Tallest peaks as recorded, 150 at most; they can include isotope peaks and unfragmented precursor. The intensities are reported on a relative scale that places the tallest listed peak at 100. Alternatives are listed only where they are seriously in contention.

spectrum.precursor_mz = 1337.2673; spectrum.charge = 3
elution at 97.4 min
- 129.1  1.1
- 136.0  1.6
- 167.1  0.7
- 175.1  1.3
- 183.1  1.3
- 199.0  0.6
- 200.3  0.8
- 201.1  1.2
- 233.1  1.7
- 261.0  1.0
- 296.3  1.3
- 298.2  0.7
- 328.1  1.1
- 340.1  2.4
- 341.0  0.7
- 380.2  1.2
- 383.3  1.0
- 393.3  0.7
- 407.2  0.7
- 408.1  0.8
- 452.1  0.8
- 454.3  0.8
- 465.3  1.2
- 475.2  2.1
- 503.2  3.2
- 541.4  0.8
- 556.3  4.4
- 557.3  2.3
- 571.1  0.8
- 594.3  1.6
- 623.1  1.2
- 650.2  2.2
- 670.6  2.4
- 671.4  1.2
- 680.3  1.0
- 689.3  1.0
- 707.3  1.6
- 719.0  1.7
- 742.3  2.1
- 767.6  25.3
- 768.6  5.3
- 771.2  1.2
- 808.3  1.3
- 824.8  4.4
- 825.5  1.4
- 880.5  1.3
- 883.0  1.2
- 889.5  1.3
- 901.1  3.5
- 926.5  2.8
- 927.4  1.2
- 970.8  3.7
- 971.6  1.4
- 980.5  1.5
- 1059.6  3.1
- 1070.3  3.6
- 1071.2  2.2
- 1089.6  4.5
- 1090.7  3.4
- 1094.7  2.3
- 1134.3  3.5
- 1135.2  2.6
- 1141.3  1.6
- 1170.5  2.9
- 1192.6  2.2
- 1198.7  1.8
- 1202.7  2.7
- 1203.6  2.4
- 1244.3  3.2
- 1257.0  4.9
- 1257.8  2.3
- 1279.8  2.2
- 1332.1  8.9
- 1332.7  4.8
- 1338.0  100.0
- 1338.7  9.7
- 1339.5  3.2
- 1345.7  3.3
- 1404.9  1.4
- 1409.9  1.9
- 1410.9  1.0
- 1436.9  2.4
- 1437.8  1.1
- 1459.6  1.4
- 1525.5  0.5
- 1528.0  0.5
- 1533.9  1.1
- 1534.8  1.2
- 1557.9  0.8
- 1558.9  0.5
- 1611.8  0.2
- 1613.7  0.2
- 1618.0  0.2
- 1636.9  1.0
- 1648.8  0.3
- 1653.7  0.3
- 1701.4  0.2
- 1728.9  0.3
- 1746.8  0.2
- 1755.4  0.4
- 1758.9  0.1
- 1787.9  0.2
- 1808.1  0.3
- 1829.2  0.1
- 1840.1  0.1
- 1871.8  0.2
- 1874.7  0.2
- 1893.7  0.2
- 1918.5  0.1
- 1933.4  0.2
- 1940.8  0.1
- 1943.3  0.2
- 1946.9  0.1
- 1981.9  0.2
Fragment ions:
m/z 175.1: y1
m/z 556.3: y4
m/z 742.3: y6
m/z 926.5: y8
m/z 1089.6: y9
m/z 1202.7: y10
m/z 670.6: y11++
m/z 1436.9: y12
m/z 719.0: y12++
m/z 1533.9: y13
m/z 767.6: y13++
m/z 824.8: y14++
m/z 970.8: y16++
m/z 1070.3: y18++
m/z 1134.3: y20++
m/z 1279.8: y22++
m/z 1409.9: y24++
m/z 1257.0: y32+++
m/z 340.1: b3
m/z 503.2: b4
m/z 650.2: b5
m/z 707.3: b6
m/z 1192.6: b10
m/z 901.1: b15++
m/z 1871.8: b16
m/z 1404.9: b24++
m/z 452.1: y3-NH3
m/z 689.3: b6-H2O
m/z 475.2: a4
m/z 136.0: imm(Y)
m/z 927.4: y8 isotope
m/z 1090.7: y9 isotope
m/z 1203.6: y10 isotope
m/z 1437.8: y12 isotope
m/z 1534.8: y13 isotope
Peptide: [Gln->pyro-Glu]-QMPYFGEKEVEMYQGAAQYENPPHIYALADSMYR (very strong)
PTMs: cyclisation to pyroglutamate on the N-terminus; Calculated mass: 4008.7797 Da; Error: +0.1 ppm; Matched intensity: 34%; Bonds covered: 21 of 33; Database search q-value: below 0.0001; Source protein: Unconventional myosin-Ie (Myo1e, E9Q634); Species: Mus musculus; Measured neutral mass: 4008.780 Da; Order taken from the database: Q1-M2, E7-V10, E11-M12, Y13-Q14, A17-Q18, Y19-E20, A27-L28, A29-D30, S31-Y33

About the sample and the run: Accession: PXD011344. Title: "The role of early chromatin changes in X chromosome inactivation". The sample comes from Mus musculus. Sample conditions: strain: TX1072 female embryonic stem cell line or derived clone; material: embryonic stem cell nuclear extract; extract: anti-FLAG immunoprecipitation, on-bead digest. The enzyme used for digestion was trypsin. Instrument: Orbitrap Fusion, HCD. Fragment tolerance: 0.5 m/z.